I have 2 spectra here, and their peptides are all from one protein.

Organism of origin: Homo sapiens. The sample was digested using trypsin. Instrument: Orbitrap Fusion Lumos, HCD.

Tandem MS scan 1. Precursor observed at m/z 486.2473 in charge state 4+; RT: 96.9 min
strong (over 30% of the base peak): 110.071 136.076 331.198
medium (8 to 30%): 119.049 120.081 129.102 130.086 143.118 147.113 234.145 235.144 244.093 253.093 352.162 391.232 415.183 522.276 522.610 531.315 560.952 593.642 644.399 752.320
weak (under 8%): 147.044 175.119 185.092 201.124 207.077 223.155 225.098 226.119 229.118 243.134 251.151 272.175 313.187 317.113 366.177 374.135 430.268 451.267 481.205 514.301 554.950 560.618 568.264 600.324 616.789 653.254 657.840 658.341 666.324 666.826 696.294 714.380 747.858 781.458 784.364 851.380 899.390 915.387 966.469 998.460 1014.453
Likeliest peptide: YVDHLDGDVFHLTVPSK, probability 99%
Fragment matches: 110.071: immonium H; 120.081: immonium F; 129.102: y1-H2O; 130.086: y1-NH3; 136.076: immonium Y; 147.113: y1; 185.092: internal PS; 201.124: internal TV; 223.155: internal HL-CO; 225.098: internal DH-CO; 229.118: internal LD; 234.145: y2; 235.144: a2; 251.151: internal HL; 253.093: internal DH; 313.187: y3-H2O; 331.198: y3; 352.162: internal VDH; 366.177: internal DHL; 391.232: y7(2+); 430.268: y4; 451.267: internal HLTV; 481.205: internal DHLD; 514.301: y9(2+); 522.276: y14(3+); 522.610: y14(3+)+i; 531.315: y5; 560.618: y15(3+); 560.952: y15(3+)+i; 593.642: y16(3+); 600.324: y11(2+); 644.399: y6; 657.840: y12(2+); 658.341: y12(2+)+i; 714.380: y13(2+); 747.858: b13-H2O(2+); 781.458: y7; 915.387: b8; 1014.453: b9

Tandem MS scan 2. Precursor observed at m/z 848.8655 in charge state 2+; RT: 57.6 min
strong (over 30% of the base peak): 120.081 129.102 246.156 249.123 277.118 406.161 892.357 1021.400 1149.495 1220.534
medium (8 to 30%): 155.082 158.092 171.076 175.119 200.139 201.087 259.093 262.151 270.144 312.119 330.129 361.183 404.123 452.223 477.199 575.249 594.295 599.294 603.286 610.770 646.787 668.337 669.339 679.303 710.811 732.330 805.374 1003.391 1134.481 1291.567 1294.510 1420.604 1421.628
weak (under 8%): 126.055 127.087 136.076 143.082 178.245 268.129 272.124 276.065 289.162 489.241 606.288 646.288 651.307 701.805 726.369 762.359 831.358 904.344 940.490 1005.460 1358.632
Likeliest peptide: FEEAAKEC[+57.0215]ENQDAR, probability 99%
Fragment matches: 120.081: immonium F; 143.082: internal AA; 158.092: y1-NH3; 175.119: y1; 200.139: internal AK; 201.087: internal EA; 246.156: y2; 249.123: a2; 259.093: internal EE; 272.124: internal EAA; 277.118: b2; 312.119: internal EEA-H2O; 330.129: internal EEA; 361.183: y3; 404.123: internal C[+57.0215]EN; 406.161: b3; 477.199: b4; 489.241: y4; 575.249: y9(2+); 603.286: y5; 610.770: y10(2+); 646.288: y11(2+); 646.787: y11(2+)+i; 701.805: y12-H2O(2+); 710.811: y12(2+); 732.330: y6; 805.374: b7; 892.357: y7; 1003.391: y8-H2O; 1021.400: y8; 1149.495: y9; 1220.534: y10; 1291.567: y11; 1420.604: y12

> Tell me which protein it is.
Versican core protein (VCAN, P13611).